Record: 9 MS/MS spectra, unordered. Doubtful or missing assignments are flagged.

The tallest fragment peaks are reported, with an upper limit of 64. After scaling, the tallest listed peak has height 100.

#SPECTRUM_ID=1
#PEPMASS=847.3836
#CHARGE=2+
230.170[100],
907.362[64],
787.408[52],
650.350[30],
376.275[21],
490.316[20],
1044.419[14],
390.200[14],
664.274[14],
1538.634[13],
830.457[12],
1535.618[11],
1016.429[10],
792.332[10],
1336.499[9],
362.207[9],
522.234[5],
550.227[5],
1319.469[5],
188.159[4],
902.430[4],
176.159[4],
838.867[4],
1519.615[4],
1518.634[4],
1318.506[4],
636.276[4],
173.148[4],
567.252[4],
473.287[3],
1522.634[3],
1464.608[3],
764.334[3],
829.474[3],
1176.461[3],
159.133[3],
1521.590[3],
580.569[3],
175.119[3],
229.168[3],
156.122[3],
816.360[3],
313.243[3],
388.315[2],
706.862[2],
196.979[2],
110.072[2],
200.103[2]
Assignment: [TMT6plex]-C[Carbamidomethyl]C[Carbamidomethyl]NQDHC[Carbamidomethyl]NK[TMT6plex]
Match confidence: secure, 99%
Precursor error: -0.6 ppm
Intensity explained: 76%
Bond coverage: 8 of 8
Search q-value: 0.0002
Matched peaks:
- imm(H), 110.072
- whole tag, 230.170
- a1, 362.207
- y1, 376.275
- b1, 390.200
- y2-NH3, 473.287
- y2, 490.316
- a2, 522.234
- b2, 550.227
- a3, 636.276
- y3, 650.350
- b3, 664.274
- a4, 764.334
- y4, 787.408
- b4, 792.332
- p-NH3++, 838.867
- y5, 902.430
- b5, 907.362
- a6, 1016.429
- b6, 1044.419

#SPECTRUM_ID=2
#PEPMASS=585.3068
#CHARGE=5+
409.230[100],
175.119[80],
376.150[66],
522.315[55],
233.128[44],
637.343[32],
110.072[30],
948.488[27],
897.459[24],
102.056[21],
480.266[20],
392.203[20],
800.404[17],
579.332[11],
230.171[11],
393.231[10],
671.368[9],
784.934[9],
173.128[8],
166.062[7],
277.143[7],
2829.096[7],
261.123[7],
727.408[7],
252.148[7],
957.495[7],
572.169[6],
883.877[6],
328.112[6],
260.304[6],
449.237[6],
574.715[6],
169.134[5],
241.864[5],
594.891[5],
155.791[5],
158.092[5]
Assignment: [TMT6plex]-YSVSQGHRPVINEESLPYDIPHR
Match confidence: probable, 90%
Precursor error: -0.4 ppm
Intensity explained: 80%
Bond coverage: 10 of 22
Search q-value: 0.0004
Matched peaks:
- imm(E), 102.056
- imm(H), 110.072
- y1-NH3, 158.092
- y1, 175.119
- whole tag, 230.171
- PY-CO internal, 233.128
- PY internal, 261.123
- PYD internal, 376.150
- y3-NH3, 392.203
- b1, 393.231
- y3, 409.230
- y7++, 449.237
- b2, 480.266
- y4, 522.315
- b3, 579.332
- y5, 637.343
- b11++, 727.408
- y6, 800.404
- y7, 897.459

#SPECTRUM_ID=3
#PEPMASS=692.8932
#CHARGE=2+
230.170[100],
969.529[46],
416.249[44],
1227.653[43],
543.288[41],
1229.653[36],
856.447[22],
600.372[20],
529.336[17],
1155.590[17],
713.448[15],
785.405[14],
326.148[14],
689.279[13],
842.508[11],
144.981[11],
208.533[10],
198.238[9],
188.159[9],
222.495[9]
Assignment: [TMT6plex]-WIAIESLAD[Dehydrated]R
Match confidence: favoured, 70%
Alternative assignments: [TMT6plex]-WIAIES[Dehydrated]LADR - outside chance, 15%
The peaks do not settle the modification site.
Matched peaks under the best match:
- whole tag, 230.170
- y3-NH3, 326.148
- b1, 416.249
- b2, 529.336
- y5, 543.288
- b3, 600.372
- b4, 713.448
- y7, 785.405
- b5, 842.508
- y8, 856.447
- y9, 969.529

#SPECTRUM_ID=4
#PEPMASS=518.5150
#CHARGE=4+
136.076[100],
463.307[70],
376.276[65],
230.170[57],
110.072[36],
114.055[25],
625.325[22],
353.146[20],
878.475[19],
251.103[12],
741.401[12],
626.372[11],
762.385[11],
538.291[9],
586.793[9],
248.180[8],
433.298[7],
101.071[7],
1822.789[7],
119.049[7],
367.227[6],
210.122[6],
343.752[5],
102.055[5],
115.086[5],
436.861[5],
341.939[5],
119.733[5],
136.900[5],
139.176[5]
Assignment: [TMT6plex]-HGNSHQ[Deamidated]GEPRDYSK[TMT6plex]
Match confidence: probable, 85%
Precursor error: +1.2 ppm
Intensity explained: 74%
Bond coverage: 8 of 13
Matched peaks:
- imm(E), 102.055
- imm(H), 110.072
- imm(Y), 136.076
- whole tag, 230.170
- YS internal, 251.103
- b1, 367.227
- y1, 376.276
- y2, 463.307
- b3, 538.291
- b4, 625.325
- y3, 626.372
- y4, 741.401
- b5, 762.385

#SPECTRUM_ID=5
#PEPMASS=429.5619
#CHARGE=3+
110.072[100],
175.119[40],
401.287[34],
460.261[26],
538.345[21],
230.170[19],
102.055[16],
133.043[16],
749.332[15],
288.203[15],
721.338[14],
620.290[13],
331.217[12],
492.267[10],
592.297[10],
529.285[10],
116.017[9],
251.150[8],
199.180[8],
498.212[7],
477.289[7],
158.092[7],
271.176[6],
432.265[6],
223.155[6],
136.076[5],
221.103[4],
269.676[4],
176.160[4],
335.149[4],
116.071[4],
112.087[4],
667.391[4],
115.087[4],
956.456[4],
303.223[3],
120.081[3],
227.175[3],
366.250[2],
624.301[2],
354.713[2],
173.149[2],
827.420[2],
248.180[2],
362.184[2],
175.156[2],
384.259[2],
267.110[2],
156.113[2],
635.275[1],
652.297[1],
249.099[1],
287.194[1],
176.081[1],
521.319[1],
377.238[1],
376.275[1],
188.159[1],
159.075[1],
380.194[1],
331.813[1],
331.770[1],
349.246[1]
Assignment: [TMT6plex]-TEC[Carbamidomethyl]EHLIR
Match confidence: secure, 99%
Precursor error: -1.0 ppm
Intensity explained: 81%
Bond coverage: 7 of 7
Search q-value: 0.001
Matched peaks:
- imm(E), 102.055
- imm(H), 110.072
- imm(R-NH3), 112.087
- imm(C(cam)), 133.043
- y1-NH3, 158.092
- y1, 175.119
- LI-CO internal, 199.180
- HL-CO internal, 223.155
- LI internal, 227.175
- whole tag, 230.170
- EH-H2O internal, 249.099
- HL internal, 251.150
- EH internal, 267.110
- y4++, 269.676
- y2-NH3, 271.176
- y2, 288.203
- a1, 303.223
- b1, 331.217
- EHL-H2O internal, 362.184
- EHL internal, 380.194
- y3-NH3, 384.259
- y3, 401.287
- a2, 432.265
- b2, 460.261
- y4-NH3, 521.319
- y4, 538.345
- a3, 592.297
- b3, 620.290
- y5, 667.391
- a4, 721.338
- b4, 749.332
- y6, 827.420
- y7, 956.456

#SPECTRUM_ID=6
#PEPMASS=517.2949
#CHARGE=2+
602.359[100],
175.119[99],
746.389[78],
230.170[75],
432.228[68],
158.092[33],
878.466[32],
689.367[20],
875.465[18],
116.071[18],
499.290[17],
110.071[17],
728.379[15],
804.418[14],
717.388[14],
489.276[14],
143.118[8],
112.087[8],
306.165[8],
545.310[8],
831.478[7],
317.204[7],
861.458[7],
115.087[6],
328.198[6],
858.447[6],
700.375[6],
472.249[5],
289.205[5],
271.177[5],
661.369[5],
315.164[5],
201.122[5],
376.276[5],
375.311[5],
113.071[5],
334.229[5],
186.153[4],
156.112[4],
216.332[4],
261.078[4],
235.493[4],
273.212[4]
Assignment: [TMT6plex]-SDIGSGIR
Match confidence: secure, 99%
Precursor error: -1.4 ppm
Intensity explained: 73%
Bond coverage: 6 of 7
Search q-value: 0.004
Matched peaks:
- imm(R-NH3), 112.087
- y1-NH3, 158.092
- y1, 175.119
- whole tag, 230.170
- y2-NH3, 271.177
- a1, 289.205
- IGSG internal, 315.164
- b1, 317.204
- y3-NH3, 328.198
- b2, 432.228
- y5-NH3, 472.249
- y5, 489.276
- b3, 545.310
- y6, 602.359
- a5, 661.369
- b5, 689.367
- y7, 717.388
- b6-H2O, 728.379
- b6, 746.389

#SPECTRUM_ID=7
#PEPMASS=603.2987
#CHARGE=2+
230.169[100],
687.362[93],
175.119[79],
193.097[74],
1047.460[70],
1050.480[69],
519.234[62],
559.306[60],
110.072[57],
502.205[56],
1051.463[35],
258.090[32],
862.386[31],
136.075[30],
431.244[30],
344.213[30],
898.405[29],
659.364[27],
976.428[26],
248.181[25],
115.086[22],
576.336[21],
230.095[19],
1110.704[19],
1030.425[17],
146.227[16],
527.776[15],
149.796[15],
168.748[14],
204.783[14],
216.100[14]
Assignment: [TMT6plex]-NSQQPC[Carbamidomethyl]SR
Match confidence: secure, 98%
Precursor error: +0.6 ppm
Intensity explained: 47%
Bond coverage: 5 of 7
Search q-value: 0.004
Matched peaks:
- y1, 175.119
- whole tag, 230.169
- b1, 344.213
- b2, 431.244
- y4-NH3, 502.205
- y4, 519.234
- b3, 559.306
- a4, 659.364
- b4, 687.362
- y7, 862.386

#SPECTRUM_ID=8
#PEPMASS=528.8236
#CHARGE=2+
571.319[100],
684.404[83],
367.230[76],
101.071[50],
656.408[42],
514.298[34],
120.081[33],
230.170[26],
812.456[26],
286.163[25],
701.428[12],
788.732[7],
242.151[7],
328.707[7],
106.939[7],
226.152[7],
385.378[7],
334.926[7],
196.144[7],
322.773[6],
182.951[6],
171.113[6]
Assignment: [TMT6plex]-HFGLQIL
Match confidence: probable, 95%
Precursor error: -0.4 ppm
Intensity explained: 83%
Bond coverage: 5 of 6
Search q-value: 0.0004
Matched peaks:
- imm(Q), 101.071
- imm(F), 120.081
- GL internal, 171.113
- whole tag, 230.170
- LQ internal, 242.151
- b1, 367.230
- b2, 514.298
- b3, 571.319
- a4, 656.408
- b4, 684.404
- b5, 812.456

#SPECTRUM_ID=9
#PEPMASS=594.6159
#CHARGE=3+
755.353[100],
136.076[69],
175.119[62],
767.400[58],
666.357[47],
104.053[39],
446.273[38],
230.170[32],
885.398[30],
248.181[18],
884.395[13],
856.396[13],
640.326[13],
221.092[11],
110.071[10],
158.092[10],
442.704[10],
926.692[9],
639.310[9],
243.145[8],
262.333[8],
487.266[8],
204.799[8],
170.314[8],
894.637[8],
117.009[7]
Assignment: [TMT6plex]-H[Carbamidomethyl]TDDEMTGYVATR
Match confidence: favoured, 75%
Matched peaks:
- imm(M), 104.053
- imm(H), 110.071
- imm(Y), 136.076
- y1-NH3, 158.092
- y1, 175.119
- GY internal, 221.092
- whole tag, 230.170
- b5++, 442.704
- y4, 446.273
- b3, 640.326
- y6, 666.357
- b4, 755.353
- y7, 767.400
- a5, 856.396
- b5, 884.395

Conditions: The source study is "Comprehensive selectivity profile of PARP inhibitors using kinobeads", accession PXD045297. Taxonomy: Homo sapiens. The digestion used trypsin.